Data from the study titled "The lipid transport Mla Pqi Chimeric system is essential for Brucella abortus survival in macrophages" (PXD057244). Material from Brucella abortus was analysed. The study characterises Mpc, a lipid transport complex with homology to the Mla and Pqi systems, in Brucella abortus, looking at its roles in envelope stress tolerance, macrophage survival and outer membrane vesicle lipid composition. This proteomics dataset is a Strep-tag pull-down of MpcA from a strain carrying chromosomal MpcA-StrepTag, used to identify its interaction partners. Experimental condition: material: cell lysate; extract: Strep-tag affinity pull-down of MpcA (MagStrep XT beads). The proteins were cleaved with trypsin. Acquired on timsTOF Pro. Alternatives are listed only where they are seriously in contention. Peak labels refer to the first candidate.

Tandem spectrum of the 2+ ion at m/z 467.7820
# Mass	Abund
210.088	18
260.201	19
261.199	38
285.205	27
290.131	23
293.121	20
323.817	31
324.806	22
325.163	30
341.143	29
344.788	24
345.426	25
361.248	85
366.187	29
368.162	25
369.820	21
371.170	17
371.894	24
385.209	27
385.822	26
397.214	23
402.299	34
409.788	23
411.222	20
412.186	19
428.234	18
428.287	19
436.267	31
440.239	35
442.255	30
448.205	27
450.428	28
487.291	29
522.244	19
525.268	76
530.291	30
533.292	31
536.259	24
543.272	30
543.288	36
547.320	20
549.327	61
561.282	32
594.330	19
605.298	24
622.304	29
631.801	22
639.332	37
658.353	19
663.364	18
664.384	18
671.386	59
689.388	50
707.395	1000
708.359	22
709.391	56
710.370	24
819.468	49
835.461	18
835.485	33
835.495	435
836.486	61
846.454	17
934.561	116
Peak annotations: 260.201 [y2+]; 361.248 [y3+]; 549.327 [y5+]; 707.395 [y7+]; 835.485 [y8+]; 689.388 [y7-H2O+]; 658.353 [b7-NH3+]; 934.561 [prec+]
Proposed peptide: VKGTSTTLK (confidence 99%)
Modifications: none
Theoretical neutral mass: 933.5495 Da
Mass error: -0.1 ppm
Source protein: PhnA protein (phnA, Q57C48)
Position in protein: 28-36